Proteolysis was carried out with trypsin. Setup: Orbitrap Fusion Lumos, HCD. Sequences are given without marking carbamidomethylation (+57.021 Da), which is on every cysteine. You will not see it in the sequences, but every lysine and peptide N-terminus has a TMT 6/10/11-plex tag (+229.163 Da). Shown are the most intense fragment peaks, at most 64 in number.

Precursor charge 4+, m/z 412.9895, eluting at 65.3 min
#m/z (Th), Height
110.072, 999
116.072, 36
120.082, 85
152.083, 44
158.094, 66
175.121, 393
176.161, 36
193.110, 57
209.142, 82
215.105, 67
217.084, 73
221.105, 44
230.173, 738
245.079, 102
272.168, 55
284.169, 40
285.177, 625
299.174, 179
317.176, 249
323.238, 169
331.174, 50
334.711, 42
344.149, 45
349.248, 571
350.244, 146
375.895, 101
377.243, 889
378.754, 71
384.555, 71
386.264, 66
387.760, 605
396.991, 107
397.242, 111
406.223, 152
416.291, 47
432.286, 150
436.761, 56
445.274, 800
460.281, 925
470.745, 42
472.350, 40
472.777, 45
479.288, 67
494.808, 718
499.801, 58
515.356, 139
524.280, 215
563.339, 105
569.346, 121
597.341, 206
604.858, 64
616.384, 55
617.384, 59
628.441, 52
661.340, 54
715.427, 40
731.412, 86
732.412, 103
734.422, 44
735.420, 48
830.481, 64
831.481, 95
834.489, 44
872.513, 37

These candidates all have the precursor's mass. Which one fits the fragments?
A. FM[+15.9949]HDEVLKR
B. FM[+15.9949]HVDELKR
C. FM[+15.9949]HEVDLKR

Answer: B, FM[+15.9949]HVDELKR.

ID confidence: 0.99
Peak annotations: y1+ 175.121; y3++ 323.238; y4++ 387.760; y5++ 445.274; y6++ 494.808; y7++ 563.339; y7+++ 375.895; b1+ 377.243; b2+ 524.280; b3+ 661.340; b3++ 331.174; y1-NH3+ 158.094; y2-NH3+ 515.356; y3-NH3+ 628.441; y4-H2O++ 378.754; y5-NH3+ 872.513; y5-NH3++ 436.761; b2-CH4SO+ 460.281; b3-CH4SO+ 597.341; a1+ 349.248; precursor-CH4SO++++ 396.991; VD internal 215.105; DE-CO internal 217.084; DE internal 245.079; VDE internal 344.149; DELK internal 715.427; H immonium 110.072; F immonium 120.082; tag ion 230.173; precursor-CH4SO++++ isotope 397.242